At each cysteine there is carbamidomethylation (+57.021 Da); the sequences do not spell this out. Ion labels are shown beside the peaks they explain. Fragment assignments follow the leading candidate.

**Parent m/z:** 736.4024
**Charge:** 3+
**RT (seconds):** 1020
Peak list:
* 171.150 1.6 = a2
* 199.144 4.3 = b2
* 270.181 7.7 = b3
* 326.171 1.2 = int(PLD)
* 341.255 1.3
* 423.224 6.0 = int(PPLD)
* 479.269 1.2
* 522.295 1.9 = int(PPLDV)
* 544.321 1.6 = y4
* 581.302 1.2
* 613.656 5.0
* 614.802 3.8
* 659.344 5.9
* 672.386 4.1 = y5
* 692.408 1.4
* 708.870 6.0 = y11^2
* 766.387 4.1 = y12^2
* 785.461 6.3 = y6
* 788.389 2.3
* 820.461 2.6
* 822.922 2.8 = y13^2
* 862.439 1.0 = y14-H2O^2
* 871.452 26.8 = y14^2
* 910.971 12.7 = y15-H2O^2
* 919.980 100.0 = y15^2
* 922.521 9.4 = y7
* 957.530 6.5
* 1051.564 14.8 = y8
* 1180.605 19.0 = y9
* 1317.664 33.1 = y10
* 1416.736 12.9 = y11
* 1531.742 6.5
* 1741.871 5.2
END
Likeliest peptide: VVAVPPLDVHEEHLQQQLR
Match probability: 99%
Next best: nothing close
Modifications: none | Calculated monoisotopic mass: 2206.1859 Da | Matched intensity: 87% | Observed mass: 2206.185 Da

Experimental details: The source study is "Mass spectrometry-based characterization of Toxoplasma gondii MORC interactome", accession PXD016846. Organisms in this study: Toxoplasma gondii RH and Toxoplasma gondii PRU. The sample: genotype: HA-Flag-tagged MORC, ku80 knockout; material: parasite cell extract, affinity purified eluate gel band; treatment: anti-FLAG pull-down of MORC. The protease used was trypsin.